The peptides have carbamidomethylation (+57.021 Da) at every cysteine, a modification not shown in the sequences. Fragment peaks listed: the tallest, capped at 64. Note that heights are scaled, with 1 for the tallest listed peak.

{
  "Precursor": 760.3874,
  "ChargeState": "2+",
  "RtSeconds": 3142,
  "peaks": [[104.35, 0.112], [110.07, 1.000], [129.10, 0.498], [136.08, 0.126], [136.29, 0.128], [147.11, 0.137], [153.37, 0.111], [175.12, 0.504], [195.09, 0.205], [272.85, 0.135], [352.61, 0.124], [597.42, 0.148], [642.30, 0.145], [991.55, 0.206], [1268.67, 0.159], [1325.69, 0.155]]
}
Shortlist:
1. HGGNYLLFNLSER: probable
Mods: none
Precursor mass error: +1.5 ppm
Bond coverage: 5 of 12
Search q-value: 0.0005
Organism: Homo sapiens
Order taken from the database: H1-G2, N4-Y5, L7-E12
Assigned peaks:
m/z 110.07: Imm-H
m/z 136.08: Imm-Y
m/z 175.12: y_1
m/z 195.09: b_2
m/z 642.30: b_6
m/z 991.55: y_8
m/z 1268.67: y_10
m/z 1325.69: y_11

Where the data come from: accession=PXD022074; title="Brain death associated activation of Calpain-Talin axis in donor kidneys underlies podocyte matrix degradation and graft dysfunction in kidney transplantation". Biological source: Homo sapiens. Sample details: run type: fraction series; material: kidney cortex biopsy, pooled; fraction: gel slice 05. The protein sample was treated with trypsin for digestion. The spectra were recorded on Q Exactive HF.